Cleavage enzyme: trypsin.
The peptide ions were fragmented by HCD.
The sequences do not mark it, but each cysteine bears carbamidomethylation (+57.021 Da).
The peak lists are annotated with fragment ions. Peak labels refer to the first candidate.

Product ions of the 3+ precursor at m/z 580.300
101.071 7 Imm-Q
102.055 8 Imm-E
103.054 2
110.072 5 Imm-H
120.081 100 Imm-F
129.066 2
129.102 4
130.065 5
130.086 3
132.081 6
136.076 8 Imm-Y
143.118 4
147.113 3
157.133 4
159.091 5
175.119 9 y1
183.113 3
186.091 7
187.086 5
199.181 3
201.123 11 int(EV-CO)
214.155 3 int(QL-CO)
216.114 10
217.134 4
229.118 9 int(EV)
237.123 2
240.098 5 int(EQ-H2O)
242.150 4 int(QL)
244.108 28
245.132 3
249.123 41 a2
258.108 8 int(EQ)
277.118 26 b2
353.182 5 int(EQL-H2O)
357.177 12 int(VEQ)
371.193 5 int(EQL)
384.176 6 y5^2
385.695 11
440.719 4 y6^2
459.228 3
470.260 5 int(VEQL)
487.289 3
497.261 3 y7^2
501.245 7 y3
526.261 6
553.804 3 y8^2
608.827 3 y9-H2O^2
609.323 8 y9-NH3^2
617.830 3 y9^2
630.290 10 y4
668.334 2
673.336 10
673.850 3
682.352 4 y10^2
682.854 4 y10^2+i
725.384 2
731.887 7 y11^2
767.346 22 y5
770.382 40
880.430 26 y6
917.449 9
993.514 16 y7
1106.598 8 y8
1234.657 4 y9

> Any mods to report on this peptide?
Negative.

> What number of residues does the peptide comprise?
Length: 13 residues.

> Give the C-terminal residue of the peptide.
Arginine, R.

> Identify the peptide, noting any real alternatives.
FEVEQLILHEYYR (0.99)

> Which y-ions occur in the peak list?
y1, y3, y4, y5, y6, y7, y8, y9, y10 and y11.

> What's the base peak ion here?
m/z 120.081 = Imm-F; the immonium ion of phenylalanine.